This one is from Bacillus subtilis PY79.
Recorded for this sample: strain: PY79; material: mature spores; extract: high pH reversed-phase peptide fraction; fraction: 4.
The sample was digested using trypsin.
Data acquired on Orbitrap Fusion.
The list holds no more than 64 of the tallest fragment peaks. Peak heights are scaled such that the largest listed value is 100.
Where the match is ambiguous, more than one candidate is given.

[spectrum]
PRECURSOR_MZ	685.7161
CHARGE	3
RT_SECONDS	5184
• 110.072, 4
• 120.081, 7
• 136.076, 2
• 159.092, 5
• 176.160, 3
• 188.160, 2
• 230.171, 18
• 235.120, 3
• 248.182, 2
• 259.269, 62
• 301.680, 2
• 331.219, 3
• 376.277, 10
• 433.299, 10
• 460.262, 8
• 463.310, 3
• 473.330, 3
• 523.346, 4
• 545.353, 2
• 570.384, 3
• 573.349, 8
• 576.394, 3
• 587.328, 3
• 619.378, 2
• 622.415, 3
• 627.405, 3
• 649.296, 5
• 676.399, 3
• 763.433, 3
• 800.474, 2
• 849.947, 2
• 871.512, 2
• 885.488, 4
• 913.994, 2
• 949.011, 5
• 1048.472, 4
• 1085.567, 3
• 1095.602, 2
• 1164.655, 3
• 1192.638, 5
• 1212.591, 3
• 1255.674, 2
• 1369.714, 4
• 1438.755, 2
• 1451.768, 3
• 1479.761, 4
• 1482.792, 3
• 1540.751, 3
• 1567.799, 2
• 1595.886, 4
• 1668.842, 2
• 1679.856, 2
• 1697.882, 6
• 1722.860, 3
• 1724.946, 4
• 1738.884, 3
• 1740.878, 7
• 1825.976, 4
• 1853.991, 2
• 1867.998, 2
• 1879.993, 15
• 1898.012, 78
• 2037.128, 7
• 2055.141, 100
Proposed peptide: (+229.16)-TELINAVAEASELSK(+229.16) plus a sodium ion in place of a proton (+21.982 Da), site not determined
Assignment confidence: 0.40
Could also be: other, 0.60
Neutral mass: 2054.126 Da
Identified fragments:
230.171: whole tag
331.219: b(1)
376.277: y(1)
460.262: b(2)
463.310: y(2)
545.353: a(3)
573.349: b(3)
576.394: y(3)
800.474: b(5)
871.512: b(6)
1085.567: y(8)
1164.655: a(9)
1192.638: b(9)
1255.674: y(10)
1369.714: y(11)
1451.768: a(12)
1479.761: b(12)
1482.792: y(12)
1595.886: y(13)
1724.946: y(14)
2055.141: p